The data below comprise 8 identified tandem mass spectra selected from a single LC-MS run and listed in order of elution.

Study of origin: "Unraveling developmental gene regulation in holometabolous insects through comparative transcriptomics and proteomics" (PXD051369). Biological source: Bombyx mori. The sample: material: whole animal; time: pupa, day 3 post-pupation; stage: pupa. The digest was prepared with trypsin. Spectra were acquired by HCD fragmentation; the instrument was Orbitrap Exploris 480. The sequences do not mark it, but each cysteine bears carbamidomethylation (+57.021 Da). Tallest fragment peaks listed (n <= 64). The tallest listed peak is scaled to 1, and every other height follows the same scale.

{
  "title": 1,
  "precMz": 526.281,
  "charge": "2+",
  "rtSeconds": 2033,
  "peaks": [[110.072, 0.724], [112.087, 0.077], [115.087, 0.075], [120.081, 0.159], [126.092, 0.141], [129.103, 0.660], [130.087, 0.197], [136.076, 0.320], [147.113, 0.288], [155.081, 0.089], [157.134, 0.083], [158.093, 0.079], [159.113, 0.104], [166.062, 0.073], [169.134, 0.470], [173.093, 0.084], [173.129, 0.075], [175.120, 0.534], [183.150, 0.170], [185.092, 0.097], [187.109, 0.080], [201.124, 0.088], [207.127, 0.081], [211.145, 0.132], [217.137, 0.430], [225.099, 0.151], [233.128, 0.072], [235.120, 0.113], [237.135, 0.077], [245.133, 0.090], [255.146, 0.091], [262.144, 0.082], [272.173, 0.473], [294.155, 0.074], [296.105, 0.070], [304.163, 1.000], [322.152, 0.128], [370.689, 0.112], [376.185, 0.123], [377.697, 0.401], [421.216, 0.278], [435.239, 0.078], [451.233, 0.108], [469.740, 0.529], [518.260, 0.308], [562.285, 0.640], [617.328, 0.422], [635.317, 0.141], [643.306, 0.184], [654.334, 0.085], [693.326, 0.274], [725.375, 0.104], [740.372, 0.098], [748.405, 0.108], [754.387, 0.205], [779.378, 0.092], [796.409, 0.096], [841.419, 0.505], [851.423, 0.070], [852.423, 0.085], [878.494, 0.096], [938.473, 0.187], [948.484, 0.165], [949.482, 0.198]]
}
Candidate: LPSHVVDER
Assignment confidence: confident
Alternative assignments: -
Assignments:
110.072 → imm H
112.087 → imm R-NH3
158.093 → y1-NH3
175.120 → y1
183.150 → a2
185.092 → internal PS
211.145 → b2
225.099 → internal SH
237.135 → internal HV
304.163 → y2
322.152 → internal PSH
377.697 → y6++
421.216 → y7++
435.239 → b4
451.233 → internal HVVD
469.740 → y8++
518.260 → y4
617.328 → y5
635.317 → internal PSHVVD
748.405 → b7
754.387 → y6
841.419 → y7
938.473 → y8

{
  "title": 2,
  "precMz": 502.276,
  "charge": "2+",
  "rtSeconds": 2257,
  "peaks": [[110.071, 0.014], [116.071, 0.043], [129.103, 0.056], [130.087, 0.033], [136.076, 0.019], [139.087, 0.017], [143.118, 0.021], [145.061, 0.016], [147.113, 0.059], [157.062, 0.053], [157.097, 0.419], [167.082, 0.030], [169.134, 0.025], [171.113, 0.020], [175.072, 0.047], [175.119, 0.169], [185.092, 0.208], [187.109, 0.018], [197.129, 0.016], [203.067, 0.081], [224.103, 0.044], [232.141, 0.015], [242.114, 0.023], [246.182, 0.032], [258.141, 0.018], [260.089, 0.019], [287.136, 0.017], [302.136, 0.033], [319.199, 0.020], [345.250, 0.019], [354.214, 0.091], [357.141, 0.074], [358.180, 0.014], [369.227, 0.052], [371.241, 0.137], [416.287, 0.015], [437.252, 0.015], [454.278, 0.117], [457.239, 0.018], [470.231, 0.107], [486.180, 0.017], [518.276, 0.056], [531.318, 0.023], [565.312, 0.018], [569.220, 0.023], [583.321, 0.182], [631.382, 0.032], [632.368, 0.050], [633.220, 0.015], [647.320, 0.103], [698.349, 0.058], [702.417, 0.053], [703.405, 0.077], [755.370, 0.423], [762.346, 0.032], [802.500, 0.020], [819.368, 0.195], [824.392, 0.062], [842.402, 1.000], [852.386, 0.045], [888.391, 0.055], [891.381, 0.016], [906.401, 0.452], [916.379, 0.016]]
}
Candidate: SDVATNAVVK
Assignment confidence: fairly confident
Alternative assignments: -
Assignments:
129.103 → y1-H2O
130.087 → y1-NH3
147.113 → y1
175.072 → a2
203.067 → b2
246.182 → y2
302.136 → b3
345.250 → y3
416.287 → y4
631.382 → y6
702.417 → y7

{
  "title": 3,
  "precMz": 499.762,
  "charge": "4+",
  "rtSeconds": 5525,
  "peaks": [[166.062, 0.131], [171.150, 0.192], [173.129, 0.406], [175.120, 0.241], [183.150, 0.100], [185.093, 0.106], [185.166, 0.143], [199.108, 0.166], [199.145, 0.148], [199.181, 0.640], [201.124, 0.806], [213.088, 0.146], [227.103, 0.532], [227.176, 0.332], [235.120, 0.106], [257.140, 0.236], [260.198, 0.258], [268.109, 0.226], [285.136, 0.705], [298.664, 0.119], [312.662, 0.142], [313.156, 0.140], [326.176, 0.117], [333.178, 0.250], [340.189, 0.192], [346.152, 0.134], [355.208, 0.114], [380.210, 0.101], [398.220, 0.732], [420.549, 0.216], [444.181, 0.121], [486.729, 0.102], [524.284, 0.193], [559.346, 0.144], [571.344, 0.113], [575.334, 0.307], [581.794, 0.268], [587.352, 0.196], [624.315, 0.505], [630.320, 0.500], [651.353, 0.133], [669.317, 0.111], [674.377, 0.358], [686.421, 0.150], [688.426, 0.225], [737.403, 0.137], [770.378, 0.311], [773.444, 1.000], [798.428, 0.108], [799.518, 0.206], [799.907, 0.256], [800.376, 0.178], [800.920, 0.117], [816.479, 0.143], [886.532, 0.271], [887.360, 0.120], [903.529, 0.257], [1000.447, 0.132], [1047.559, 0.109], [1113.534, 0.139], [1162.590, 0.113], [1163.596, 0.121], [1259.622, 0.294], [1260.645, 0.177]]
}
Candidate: LFHPELPDEMEREILK
Assignment confidence: fairly confident
Alternative assignments: -
Assignments:
260.198 → y2
312.662 → b5++
340.189 → internal PEL
380.210 → b3-H2O
398.220 → b3
420.549 → y10+++
524.284 → y8++
581.794 → y9++
624.315 → b5
630.320 → y10++
737.403 → b6
799.907 → y13++
1047.559 → y8
1162.590 → y9
1163.596 → y9 iso1
1259.622 → y10
Probable second peptide in the scan: LLVDLIGEK, charge 2, m/z 500.31; its peaks: b2 227.176, y3 333.178, y5 559.346, y6 674.377, y7 773.444, y8 886.532

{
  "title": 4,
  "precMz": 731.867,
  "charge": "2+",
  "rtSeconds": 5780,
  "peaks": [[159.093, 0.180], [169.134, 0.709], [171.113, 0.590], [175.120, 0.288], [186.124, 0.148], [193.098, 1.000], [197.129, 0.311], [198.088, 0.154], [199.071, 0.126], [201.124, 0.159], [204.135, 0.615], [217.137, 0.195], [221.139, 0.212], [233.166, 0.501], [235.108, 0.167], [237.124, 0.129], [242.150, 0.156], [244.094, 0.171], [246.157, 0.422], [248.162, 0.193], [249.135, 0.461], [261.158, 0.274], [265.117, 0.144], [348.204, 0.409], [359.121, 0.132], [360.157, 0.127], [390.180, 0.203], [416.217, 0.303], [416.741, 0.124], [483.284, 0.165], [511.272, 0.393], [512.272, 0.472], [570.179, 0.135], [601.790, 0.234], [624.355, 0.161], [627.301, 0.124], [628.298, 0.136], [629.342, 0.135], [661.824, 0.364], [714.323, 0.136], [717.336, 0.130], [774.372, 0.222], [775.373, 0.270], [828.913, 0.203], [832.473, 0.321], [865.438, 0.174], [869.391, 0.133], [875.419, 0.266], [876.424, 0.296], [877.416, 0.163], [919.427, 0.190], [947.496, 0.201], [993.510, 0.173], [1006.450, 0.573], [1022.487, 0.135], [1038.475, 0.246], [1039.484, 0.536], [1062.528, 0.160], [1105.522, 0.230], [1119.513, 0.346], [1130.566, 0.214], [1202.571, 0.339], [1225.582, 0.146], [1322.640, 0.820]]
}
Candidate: LFPVSWEDVENK
Assignment confidence: fairly confident
Alternative assignments: -
Assignments:
159.093 → imm W
233.166 → a2
261.158 → b2
601.790 → y10++
919.427 → y7
1006.450 → y8
1105.522 → y9
1202.571 → b10

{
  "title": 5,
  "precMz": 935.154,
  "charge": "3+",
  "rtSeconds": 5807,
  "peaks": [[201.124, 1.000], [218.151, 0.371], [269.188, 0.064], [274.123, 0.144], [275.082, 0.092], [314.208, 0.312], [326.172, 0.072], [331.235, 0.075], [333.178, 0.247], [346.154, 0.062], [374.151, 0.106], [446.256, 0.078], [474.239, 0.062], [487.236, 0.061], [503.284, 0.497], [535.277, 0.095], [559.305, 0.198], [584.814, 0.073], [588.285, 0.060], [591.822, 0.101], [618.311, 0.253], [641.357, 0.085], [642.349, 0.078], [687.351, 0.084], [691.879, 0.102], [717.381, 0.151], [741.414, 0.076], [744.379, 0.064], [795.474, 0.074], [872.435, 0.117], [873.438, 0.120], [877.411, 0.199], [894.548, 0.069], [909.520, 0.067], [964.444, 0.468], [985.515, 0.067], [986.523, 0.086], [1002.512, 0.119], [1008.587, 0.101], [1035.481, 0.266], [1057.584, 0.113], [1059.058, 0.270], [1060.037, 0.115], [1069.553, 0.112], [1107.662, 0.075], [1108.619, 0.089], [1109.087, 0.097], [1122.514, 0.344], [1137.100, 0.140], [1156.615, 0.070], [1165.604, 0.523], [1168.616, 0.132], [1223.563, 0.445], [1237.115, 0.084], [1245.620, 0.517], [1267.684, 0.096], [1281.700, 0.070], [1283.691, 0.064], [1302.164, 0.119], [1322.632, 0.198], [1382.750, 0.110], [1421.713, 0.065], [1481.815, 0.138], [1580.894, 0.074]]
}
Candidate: SLLCGGVITRPEVVVTSASCVDGLDAK
Assignment confidence: confident
Alternative assignments: -
Assignments:
201.124 → b2
218.151 → y2
274.123 → internal LC
275.082 → internal CGG
314.208 → b3
326.172 → internal PEV
333.178 → y3
374.151 → internal CGGV
474.239 → b4
503.284 → y5
588.285 → b6
618.311 → y6
642.349 → b12++
687.351 → b7
691.879 → b13++
717.381 → y7
741.414 → b14++
877.411 → y8
964.444 → y9
1002.512 → y19++
1035.481 → y10
1057.584 → b10
1059.058 → y20++
1122.514 → y11
1137.100 → y22++
1165.604 → y23++
1223.563 → y12
1237.115 → y24-NH3++
1245.620 → y24++
1283.691 → b12
1302.164 → y25++
1322.632 → y13
1382.750 → b13
1481.815 → b14
1580.894 → b15

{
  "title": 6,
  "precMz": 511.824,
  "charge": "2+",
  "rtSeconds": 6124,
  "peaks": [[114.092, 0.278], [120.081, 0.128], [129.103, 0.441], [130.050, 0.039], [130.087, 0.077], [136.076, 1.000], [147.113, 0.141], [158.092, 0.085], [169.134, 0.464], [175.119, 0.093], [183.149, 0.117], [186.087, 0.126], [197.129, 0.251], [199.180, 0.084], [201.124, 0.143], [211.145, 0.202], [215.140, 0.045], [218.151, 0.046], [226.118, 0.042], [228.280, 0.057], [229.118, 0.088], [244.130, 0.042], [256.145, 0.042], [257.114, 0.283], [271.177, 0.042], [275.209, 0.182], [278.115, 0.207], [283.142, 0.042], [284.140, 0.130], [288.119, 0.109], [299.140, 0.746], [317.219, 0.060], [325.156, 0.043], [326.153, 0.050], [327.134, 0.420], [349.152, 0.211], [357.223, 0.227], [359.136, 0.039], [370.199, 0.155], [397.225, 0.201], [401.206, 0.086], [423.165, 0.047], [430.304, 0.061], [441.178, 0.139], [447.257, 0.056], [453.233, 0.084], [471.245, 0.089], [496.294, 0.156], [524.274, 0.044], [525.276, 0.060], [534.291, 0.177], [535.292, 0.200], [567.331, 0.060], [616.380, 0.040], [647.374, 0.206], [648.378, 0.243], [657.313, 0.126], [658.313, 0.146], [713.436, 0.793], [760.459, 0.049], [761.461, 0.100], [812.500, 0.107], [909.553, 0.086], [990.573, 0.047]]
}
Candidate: IPVPWLVAK
Assignment confidence: confident
Alternative assignments: -
Assignments:
129.103 → y1-H2O
130.087 → y1-NH3
147.113 → y1
183.149 → a2
201.124 → y2-NH3
211.145 → b2
218.151 → y2
317.219 → y3
357.223 → y6++
397.225 → internal PWL
430.304 → y4
496.294 → internal VPWL
567.331 → internal PWLVA
616.380 → y5
713.436 → y6
812.500 → y7
909.553 → y8

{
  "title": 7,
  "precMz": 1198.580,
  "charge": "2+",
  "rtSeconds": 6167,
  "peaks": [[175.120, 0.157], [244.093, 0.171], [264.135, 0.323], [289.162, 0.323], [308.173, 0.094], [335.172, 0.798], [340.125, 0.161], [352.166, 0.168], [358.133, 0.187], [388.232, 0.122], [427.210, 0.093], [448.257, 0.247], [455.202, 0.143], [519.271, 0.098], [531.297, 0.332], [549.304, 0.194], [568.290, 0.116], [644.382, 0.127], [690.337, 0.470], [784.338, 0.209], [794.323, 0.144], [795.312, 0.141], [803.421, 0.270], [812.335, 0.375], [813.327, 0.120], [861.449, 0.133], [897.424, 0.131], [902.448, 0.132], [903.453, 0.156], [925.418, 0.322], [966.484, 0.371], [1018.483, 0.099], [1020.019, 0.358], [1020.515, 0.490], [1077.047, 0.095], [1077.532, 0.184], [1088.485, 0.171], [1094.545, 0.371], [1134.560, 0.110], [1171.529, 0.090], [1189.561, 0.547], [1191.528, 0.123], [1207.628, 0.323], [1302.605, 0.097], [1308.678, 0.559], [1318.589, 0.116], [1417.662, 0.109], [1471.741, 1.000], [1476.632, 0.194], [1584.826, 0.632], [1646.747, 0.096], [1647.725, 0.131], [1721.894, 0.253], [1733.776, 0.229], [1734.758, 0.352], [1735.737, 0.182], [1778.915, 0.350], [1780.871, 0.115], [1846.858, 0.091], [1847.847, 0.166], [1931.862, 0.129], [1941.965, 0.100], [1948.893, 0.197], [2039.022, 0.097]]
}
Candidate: ENNPYGHLYTLQYLGNMVGGR
Assignment confidence: confident
Alternative assignments: -
Assignments:
175.120 → y1
244.093 → b2
289.162 → y3
308.173 → internal GHL
340.125 → b3-H2O
358.133 → b3
388.232 → y4
455.202 → internal PYGH
519.271 → y5
568.290 → internal PYGHL
690.337 → y7
784.338 → a7
794.323 → b7-H2O
795.312 → b7-NH3
803.421 → y8
812.335 → b7
861.449 → y15++
897.424 → a8
925.418 → b8
966.484 → y9
1020.019 → y18++
1020.515 → y18++ iso1
1077.047 → y19++
1088.485 → b9
1094.545 → y10
1171.529 → b10-H2O
1207.628 → y11
1302.605 → b11
1308.678 → y12
1471.741 → y13
1584.826 → y14
1721.894 → y15
1778.915 → y16
1941.965 → y17
2039.022 → y18

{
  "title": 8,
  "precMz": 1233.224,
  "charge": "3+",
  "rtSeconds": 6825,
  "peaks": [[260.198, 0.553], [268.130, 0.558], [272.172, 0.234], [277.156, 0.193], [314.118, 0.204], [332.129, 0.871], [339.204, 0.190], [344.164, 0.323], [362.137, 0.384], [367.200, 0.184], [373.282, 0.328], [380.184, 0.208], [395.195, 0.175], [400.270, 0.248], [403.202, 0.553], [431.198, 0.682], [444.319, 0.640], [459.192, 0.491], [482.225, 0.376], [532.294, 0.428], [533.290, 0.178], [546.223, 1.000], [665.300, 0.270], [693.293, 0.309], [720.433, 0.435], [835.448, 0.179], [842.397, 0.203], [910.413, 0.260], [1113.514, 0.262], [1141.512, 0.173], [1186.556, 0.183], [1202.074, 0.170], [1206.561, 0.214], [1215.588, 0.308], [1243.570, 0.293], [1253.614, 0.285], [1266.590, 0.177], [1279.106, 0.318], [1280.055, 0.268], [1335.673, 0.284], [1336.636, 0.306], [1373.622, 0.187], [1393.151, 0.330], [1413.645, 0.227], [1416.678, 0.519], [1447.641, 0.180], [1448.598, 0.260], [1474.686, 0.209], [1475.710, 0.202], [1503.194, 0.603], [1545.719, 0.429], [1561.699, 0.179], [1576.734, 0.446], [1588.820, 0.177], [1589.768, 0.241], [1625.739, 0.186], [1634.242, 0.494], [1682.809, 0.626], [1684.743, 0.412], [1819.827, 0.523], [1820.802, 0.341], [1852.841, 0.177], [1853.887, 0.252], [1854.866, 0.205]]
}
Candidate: SPM[Oxidation]VDFGYDIANFYEIHHEYGTMEDFEALLK
Assignment confidence: confident
Alternative assignments: -
Assignments:
260.198 → y2
268.130 → b3-CH4SO
314.118 → b3-H2O
332.129 → b3
344.164 → internal PM[Oxidation]V
362.137 → internal M[Oxidation]VD
367.200 → b4-CH4SO
373.282 → y3
403.202 → a4
431.198 → b4
444.319 → y4
459.192 → internal PM[Oxidation]VD
482.225 → b5-CH4SO
546.223 → b5
665.300 → a6
693.293 → b6
720.433 → y6
910.413 → y15++
1141.512 → b19++
1186.556 → y19++
1243.570 → y20++
1253.614 → y11
1279.106 → y21++
1393.151 → y23++
1416.678 → y12
1474.686 → y24++
1503.194 → y25++
1545.719 → y13
1576.734 → y26++
1625.739 → y27-NH3++
1634.242 → y27++
1819.827 → y15